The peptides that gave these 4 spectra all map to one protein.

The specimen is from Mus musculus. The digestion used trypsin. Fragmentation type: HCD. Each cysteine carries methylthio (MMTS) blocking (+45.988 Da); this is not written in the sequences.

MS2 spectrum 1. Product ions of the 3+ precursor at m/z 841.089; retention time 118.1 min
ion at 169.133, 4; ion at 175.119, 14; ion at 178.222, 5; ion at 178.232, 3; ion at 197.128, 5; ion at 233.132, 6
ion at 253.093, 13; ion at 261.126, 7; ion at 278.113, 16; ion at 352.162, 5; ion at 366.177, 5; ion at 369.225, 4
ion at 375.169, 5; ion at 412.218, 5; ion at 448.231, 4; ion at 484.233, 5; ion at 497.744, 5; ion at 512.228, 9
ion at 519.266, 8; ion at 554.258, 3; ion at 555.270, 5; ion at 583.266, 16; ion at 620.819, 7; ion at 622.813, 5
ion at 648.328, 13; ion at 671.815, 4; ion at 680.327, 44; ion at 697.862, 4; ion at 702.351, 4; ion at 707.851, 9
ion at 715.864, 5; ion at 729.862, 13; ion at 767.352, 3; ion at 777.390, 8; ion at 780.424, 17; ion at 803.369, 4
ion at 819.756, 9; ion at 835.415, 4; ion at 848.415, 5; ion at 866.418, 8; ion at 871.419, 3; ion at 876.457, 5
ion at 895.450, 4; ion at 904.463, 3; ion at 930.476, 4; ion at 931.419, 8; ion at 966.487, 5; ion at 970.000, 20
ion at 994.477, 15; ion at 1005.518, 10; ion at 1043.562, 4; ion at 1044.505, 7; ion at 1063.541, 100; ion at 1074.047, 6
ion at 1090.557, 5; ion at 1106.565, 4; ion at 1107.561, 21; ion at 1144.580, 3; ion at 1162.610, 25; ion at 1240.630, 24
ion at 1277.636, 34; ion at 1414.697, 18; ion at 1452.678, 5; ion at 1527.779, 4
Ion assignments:
175.119: y1 +R
554.258: y4 +TYD
780.424: y6 +LL
895.450: y7 +D
448.231: y7++
966.487: y8 +A
1063.541: y9 +P
1162.610: y10 +V
1277.636: y11 +D
1414.697: y12 +H
707.851: y12++
1527.779: y13 +I
970.000: y17++
1005.518: y18++ +A
1074.047: y19++ +H
261.126: b2 +M[+15.9949]L
375.169: b3 +N
512.228: b4 +H
583.266: b5 +A
767.352: b7 +PS
866.418: b8 +V
994.477: b9 +Q
497.744: b9++
1107.561: b10 +I
622.813: b11++ +H
729.862: b13++ +DV
871.419: b16++ +PAD
197.128: b2-CH4SO
519.266: b5-CH4SO
848.415: b8-H2O
930.476: b9-CH4SO
1043.562: b10-CH4SO
671.815: b12-NH3++
233.132: a2
484.233: a4
555.270: a5
819.756: p-CH4SO+++
835.415: p-NH3+++
253.093: int. HD
352.162: int. HDV
366.177: int. IHD
412.218: int. PSVQ
Top hit: M[+15.9949]LNHAPSVQIHDVPADLLTYDR (0.99)

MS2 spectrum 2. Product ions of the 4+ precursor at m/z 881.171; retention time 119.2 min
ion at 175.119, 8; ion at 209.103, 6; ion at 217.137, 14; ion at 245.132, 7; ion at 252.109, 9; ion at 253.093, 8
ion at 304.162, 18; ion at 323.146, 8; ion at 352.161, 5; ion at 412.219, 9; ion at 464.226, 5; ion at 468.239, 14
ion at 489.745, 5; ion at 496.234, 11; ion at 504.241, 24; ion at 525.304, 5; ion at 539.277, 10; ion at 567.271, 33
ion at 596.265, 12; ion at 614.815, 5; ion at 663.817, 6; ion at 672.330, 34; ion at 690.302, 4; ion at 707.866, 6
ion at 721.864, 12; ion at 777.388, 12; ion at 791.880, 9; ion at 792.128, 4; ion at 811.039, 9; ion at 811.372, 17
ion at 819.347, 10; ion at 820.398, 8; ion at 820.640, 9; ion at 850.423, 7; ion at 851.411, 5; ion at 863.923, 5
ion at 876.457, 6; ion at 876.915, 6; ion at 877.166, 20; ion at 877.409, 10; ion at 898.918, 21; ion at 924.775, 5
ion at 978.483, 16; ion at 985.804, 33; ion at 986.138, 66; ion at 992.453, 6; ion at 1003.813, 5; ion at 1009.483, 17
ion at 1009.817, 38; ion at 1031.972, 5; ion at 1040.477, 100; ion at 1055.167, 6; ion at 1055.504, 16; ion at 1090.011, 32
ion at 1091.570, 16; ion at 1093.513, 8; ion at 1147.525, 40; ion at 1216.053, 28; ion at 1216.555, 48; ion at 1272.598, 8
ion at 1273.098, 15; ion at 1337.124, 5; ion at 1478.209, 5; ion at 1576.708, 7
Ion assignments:
175.119: y1 +R
304.162: y2 +E
504.241: y4 +AE
690.302: y6 +AD
819.347: y7 +E
596.265: y10++ +RTD
898.918: y15++
1040.477: y18++ +PAD
1090.011: y19++ +V
1147.525: y20++ +D
1216.053: y21++ +H
811.039: y21+++
1272.598: y22++ +I
1478.209: y26++
985.804: y26+++
1009.483: y27+++ +A
1055.167: y28+++ +H
245.132: b2 +ML
496.234: b4 +NH
567.271: b5 +A
850.423: b8 +PSV
978.483: b9 +Q
489.745: b9++
1091.570: b10 +I
614.815: b11++ +H
672.330: b12++ +D
721.864: b13++ +V
1031.972: y18-NH3++
663.817: b12-NH3++
217.137: a2
468.239: a4
539.277: a5
876.915: p-NH3++++
209.103: int. HA
252.109: int. NH
253.093: int. HD
323.146: int. NHA
352.161: int. HDV
412.219: int. PSVQ
525.304: int. PSVQI
811.372: y21+++ M+1
877.166: p-NH3++++ M+1
877.409: p-NH3++++ M+2
986.138: y26+++ M+1
1009.817: y27+++ M+1
1055.504: y28+++ M+1
1216.555: y21++ M+1
1273.098: y22++ M+1
Top hit: MLNHAPSVQIHDVPADLLTYDRTDEADAEER (0.99)

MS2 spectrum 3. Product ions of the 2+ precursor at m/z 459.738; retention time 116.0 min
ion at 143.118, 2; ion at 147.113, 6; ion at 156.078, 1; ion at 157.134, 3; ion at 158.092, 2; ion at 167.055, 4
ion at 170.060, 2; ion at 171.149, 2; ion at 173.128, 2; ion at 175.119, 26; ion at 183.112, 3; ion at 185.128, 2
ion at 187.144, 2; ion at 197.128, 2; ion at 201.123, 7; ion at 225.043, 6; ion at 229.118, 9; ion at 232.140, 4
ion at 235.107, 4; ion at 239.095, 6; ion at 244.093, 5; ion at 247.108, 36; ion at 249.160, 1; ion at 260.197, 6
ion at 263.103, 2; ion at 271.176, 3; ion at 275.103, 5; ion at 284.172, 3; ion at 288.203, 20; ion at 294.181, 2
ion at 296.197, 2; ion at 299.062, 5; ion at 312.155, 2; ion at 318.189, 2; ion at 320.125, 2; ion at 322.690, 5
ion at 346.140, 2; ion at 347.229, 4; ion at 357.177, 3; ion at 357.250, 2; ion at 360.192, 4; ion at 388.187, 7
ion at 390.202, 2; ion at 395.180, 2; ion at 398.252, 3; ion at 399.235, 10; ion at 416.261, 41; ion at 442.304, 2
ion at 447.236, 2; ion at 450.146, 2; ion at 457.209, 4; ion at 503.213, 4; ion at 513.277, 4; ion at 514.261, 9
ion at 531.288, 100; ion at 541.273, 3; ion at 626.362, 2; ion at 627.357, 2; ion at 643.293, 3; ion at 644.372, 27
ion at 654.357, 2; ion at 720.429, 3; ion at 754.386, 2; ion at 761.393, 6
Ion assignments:
175.119: y1 +R
288.203: y2 +I
416.261: y3 +Q
531.288: y4 +D
644.372: y5 +L
322.690: y5++
275.103: b2 +[-17.0265]-QY
388.187: b3 +L
503.213: b4 +D
158.092: y1-NH3
271.176: y2-NH3
398.252: y3-H2O
399.235: y3-NH3
513.277: y4-H2O
514.261: y4-NH3
626.362: y5-H2O
247.108: a2
360.192: a3
201.123: int. LD-CO
229.118: int. LD
244.093: int. DQ
357.177: int. LDQ
Top hit: [-17.0265]-QYLDQIR (0.99)

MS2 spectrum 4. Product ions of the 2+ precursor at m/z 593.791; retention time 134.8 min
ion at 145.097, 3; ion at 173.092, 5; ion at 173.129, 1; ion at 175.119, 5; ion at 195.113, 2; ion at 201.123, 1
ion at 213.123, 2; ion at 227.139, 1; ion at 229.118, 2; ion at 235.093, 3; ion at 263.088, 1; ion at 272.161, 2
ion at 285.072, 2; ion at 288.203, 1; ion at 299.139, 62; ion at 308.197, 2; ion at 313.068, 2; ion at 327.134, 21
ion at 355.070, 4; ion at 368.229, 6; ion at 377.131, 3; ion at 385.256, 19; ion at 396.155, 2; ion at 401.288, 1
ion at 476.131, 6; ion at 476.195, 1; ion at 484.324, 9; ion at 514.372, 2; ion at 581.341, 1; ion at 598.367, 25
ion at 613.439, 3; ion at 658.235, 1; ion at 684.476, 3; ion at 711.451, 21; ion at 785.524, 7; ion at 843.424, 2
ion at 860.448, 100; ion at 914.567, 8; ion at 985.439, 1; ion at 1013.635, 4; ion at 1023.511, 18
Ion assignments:
175.119: y1 +R
288.203: y2 +L
385.256: y3 +P
484.324: y4 +V
598.367: y5 +N
711.451: y6 +L
860.448: y7 +C
1023.511: y8 +Y
327.134: b2 +YY
476.131: b3 +C
368.229: y3-NH3
581.341: y5-NH3
843.424: y7-NH3
299.139: a2
235.093: int. CL-CO
263.088: int. CL
285.072: int. YC-CO
313.068: int. YC
377.131: int. CLN
Top hit: YYCLNVPLR (0.99)

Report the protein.
Histone deacetylase 3 (Hdac3, O88895).

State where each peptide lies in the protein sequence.
YYCLNVPLR (216-224), QYLDQIR (353-359), MLNHAPSVQIHDVPADLLTYDR (368-389), MLNHAPSVQIHDVPADLLTYDRTDEADAEER (368-398).

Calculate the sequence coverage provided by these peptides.
Of 428 residues, they cover 47 (11%).